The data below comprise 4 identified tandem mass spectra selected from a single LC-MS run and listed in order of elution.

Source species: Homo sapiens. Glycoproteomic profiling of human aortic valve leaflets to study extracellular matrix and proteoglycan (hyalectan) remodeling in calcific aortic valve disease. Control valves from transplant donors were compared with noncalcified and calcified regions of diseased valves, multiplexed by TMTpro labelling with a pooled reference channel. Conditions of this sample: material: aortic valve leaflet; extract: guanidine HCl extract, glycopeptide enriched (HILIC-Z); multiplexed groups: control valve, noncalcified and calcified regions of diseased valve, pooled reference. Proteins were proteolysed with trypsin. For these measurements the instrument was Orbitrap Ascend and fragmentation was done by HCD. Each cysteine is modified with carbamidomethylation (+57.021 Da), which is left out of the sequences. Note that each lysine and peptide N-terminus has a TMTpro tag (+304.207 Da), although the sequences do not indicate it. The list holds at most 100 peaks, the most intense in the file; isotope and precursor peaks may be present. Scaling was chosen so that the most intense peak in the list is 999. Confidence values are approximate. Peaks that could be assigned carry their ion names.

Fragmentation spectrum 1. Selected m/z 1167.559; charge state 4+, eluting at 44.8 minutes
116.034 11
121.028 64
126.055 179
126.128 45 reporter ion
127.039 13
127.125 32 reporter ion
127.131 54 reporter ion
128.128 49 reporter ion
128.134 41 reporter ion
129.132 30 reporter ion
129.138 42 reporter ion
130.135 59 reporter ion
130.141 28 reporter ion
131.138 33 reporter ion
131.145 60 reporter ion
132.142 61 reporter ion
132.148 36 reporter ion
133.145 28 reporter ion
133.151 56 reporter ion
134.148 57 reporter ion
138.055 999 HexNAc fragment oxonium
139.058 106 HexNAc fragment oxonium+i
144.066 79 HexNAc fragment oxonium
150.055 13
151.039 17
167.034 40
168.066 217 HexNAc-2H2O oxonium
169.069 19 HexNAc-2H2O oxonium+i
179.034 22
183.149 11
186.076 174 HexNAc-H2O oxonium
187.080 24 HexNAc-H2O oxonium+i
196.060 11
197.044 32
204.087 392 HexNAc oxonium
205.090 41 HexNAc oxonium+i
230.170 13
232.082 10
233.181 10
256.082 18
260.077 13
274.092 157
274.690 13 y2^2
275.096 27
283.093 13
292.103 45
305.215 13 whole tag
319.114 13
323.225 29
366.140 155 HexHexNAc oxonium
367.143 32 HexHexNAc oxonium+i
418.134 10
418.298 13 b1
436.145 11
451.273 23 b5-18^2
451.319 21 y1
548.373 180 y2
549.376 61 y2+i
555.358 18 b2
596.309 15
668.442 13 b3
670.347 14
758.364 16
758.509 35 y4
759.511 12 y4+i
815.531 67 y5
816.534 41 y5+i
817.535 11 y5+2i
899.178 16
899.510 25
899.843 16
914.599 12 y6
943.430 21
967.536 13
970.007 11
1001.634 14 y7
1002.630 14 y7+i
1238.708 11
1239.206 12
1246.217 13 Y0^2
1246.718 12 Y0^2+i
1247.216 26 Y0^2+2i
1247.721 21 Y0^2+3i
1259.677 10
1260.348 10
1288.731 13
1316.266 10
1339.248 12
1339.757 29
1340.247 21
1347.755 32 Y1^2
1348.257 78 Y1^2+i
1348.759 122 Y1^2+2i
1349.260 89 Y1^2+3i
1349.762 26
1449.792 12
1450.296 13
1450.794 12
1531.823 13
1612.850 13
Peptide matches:
  LHINHNNLTESVGPLPK with an N-glycan of about 2175 Da, composition not settled, taking the precursor as the M+1 isotope peak (prob. 0.90)
Precursor neutral mass: 4666.207 Da

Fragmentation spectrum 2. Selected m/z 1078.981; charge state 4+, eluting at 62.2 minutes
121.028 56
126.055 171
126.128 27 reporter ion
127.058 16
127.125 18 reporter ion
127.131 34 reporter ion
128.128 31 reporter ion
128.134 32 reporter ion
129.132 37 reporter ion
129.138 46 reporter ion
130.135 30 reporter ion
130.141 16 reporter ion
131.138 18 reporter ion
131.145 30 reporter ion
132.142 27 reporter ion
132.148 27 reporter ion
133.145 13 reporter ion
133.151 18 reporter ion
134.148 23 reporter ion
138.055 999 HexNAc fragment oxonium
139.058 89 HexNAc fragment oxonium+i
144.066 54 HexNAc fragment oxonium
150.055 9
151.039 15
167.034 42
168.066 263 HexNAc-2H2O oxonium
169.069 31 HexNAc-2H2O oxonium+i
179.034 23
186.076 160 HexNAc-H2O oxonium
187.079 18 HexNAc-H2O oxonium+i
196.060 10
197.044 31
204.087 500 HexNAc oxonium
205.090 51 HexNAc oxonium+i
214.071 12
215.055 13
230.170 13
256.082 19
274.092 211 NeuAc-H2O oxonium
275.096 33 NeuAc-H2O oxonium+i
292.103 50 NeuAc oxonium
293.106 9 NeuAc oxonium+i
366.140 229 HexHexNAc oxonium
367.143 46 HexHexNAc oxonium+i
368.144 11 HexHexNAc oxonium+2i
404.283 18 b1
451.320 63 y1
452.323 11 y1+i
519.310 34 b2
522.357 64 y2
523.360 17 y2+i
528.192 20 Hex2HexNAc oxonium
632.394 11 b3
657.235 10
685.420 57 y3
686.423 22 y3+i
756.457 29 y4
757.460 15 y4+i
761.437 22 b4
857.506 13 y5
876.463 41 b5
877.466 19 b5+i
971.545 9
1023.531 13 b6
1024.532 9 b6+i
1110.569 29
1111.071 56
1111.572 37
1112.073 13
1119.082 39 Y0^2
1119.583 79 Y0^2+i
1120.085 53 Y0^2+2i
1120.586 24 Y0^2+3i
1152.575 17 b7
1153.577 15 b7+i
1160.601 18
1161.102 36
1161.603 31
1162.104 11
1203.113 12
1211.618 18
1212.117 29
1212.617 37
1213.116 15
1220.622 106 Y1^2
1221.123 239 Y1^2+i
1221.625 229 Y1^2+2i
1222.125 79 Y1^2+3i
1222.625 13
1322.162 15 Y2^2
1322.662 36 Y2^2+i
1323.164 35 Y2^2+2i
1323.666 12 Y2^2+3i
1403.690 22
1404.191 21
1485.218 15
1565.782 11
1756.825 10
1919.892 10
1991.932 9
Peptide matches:
  VDLEDFEN[+2075.7299]NTAYAK (prob. 0.90)
PTMs: an N-glycan of composition HexNAc4Hex6NeuAc1 on N8
Matched intensity: 84%
Precursor neutral mass: 4311.895 Da

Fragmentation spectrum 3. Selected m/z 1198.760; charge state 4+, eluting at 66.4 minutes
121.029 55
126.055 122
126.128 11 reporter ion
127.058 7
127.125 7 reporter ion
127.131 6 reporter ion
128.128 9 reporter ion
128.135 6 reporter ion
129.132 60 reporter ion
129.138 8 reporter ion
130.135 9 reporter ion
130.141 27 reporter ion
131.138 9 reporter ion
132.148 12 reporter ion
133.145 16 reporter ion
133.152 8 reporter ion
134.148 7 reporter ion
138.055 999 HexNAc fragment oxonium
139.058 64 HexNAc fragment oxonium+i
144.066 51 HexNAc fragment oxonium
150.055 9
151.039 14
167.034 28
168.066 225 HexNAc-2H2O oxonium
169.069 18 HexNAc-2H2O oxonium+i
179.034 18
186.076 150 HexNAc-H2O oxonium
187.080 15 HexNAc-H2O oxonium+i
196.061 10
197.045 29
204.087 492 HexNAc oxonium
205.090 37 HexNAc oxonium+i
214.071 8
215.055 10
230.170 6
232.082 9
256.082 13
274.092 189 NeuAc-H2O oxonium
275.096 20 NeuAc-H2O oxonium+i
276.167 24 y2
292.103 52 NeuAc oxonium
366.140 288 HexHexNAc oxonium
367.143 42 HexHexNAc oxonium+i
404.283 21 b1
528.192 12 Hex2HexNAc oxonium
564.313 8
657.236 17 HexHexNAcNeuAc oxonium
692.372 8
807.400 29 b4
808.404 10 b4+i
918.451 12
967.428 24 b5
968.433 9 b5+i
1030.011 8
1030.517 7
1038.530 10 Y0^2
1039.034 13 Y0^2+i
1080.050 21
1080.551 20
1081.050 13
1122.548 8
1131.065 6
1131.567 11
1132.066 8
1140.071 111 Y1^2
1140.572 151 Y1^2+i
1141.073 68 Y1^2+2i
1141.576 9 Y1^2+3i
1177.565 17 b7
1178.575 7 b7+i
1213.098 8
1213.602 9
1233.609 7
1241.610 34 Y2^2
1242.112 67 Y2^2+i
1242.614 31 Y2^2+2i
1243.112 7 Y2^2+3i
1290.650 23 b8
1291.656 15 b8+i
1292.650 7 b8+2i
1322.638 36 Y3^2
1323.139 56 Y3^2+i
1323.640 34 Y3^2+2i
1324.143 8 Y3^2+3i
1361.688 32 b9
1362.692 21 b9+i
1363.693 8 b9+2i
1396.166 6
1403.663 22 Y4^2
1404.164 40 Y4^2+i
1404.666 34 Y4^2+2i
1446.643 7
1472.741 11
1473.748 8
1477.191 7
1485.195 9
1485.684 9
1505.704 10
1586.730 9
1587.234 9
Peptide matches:
  VCQDCPLLAPLNDTR carrying about 2716 Da of N-glycan of unsettled composition (prob. 0.90)
Precursor neutral mass: 4791.011 Da

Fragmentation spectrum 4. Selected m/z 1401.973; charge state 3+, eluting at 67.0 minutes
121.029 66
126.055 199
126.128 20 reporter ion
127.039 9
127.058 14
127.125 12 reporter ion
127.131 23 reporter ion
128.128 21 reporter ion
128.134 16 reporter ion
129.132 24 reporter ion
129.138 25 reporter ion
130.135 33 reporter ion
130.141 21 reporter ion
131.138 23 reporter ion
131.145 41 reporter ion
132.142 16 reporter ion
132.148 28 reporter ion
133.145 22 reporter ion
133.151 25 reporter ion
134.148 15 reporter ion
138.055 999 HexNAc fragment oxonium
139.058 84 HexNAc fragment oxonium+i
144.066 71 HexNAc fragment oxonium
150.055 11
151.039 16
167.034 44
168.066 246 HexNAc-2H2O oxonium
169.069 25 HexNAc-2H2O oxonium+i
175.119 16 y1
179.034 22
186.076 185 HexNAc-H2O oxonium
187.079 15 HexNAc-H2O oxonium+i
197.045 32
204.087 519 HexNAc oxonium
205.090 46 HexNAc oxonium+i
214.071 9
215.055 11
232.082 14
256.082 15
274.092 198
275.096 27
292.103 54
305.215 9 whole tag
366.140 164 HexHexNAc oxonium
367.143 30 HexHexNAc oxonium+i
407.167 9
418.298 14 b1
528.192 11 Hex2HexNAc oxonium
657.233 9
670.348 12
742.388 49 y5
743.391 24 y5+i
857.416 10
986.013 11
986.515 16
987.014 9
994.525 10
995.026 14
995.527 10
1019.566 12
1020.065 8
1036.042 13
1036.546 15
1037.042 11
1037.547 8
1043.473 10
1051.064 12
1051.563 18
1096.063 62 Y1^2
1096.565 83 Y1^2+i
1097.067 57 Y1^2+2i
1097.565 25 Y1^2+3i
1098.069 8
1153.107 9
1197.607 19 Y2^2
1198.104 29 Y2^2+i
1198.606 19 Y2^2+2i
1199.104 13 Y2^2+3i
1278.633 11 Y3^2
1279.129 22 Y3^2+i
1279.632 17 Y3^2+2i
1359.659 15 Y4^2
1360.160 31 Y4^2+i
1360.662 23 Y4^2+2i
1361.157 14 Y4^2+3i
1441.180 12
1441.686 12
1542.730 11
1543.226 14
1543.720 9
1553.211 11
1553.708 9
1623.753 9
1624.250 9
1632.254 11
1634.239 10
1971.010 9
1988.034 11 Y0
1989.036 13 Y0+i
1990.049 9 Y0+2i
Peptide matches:
  LANLTQGEDQYYLR, glycosylated (about 2216 Da of glycan, composition uncertain) (prob. 0.90)
Precursor neutral mass: 4202.897 Da